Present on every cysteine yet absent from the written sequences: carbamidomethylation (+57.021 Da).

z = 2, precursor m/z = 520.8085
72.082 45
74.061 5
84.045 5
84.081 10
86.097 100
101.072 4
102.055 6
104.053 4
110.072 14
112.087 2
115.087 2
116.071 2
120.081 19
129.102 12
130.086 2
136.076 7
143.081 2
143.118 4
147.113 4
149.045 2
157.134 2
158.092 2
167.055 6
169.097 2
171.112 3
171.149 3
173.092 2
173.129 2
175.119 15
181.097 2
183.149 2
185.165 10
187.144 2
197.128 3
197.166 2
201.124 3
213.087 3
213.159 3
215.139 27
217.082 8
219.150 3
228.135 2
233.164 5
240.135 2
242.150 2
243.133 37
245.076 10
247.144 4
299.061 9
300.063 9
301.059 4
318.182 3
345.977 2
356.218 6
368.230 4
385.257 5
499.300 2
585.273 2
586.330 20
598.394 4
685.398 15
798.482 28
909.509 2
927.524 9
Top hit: IELVSNPLR (firm)
Mods: none
Molecular formula: C46H81N13O14
Monoisotopic mass: 1039.6026 Da
Mass error: -0.1 ppm
Bonds covered: 7 of 8
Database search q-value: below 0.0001
Protein: TonB-dependent receptor (MXAN_6044, Q1CZJ4)
Position in protein: 622-630
Protein's organism: Myxococcus xanthus
Precursor neutral mass: 1039.602 Da
Order taken from the database: P7-L8
Peaks accounted for:
ion	m/z
imm(V)	72.082
imm(E-H2O)	84.045
imm(L/I)	86.097
imm(E)	102.055
imm(R-NH3)	112.087
y(1)-NH3	158.092
y(1)	175.119
LV-CO internal	185.165
LV internal	213.159
a(2)	215.139
b(2)	243.133
b(3)	356.218
y(3)-NH3	368.230
y(3)	385.257
y(4)	499.300
y(5)	586.330
y(6)	685.398
y(7)	798.482
y(8)-H2O	909.509
y(8)	927.524

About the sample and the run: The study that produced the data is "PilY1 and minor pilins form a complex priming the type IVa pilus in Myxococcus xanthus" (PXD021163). The sample comes from Myxococcus xanthus DK 1622. Sample conditions: strain: DK1622 derivative. Digested with trypsin. Note that the instrument was Q Exactive.